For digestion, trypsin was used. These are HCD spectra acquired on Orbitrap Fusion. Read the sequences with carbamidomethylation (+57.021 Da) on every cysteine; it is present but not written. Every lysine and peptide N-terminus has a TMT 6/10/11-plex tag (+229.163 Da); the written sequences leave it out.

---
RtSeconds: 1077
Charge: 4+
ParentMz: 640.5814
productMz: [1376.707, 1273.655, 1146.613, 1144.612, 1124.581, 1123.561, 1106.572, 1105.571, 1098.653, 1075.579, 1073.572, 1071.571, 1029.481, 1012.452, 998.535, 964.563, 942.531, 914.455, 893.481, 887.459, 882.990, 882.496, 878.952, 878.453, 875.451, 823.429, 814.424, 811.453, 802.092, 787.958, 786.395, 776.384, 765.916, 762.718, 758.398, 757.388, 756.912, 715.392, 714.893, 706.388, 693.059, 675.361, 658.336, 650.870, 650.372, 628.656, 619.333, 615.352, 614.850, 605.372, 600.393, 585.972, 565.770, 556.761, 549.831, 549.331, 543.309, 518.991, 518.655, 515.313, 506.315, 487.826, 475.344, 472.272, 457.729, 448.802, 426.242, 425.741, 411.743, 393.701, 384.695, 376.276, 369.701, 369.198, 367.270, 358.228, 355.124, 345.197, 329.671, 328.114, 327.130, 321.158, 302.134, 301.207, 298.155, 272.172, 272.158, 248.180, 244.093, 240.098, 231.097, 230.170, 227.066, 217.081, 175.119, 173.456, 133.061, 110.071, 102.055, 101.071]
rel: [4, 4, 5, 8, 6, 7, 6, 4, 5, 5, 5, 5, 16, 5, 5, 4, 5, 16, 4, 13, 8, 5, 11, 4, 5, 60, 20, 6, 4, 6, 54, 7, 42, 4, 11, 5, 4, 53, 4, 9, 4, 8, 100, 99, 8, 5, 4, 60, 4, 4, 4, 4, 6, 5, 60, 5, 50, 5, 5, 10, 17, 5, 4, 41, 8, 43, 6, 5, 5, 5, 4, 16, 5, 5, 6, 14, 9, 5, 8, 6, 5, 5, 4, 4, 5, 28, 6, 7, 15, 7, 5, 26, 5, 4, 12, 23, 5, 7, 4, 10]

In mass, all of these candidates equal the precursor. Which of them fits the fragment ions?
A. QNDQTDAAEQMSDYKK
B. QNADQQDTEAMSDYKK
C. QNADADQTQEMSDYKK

(B)

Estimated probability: 99%
Labelled peaks: 101.071 [Imm-Q], 102.055 [Imm-E], 217.081 [int(DT)], 230.170 [tag ion], 231.097 [int(TE)], 244.093 [int(DQ)], 302.134 [int(TEA)], 358.228 [b1], 367.270 [y2++], 376.276 [y1], 448.802 [y3++], 472.272 [b2], 506.315 [y4++], 515.313 [a3], 543.309 [b3], 549.831 [y5++], 615.352 [y6++], 650.870 [y7++], 658.336 [b4], 706.388 [y8-H2O++], 715.392 [y8++], 756.912 [y9-H2O++], 758.398 [a5], 765.916 [y9++], 786.395 [b5], 814.424 [y10-H2O++], 823.429 [y10++], 878.453 [y11-H2O++], 878.952 [y11-NH3++], 887.459 [y11++], 914.455 [b6], 1012.452 [b7-NH3], 1029.481 [b7], 1098.653 [y5]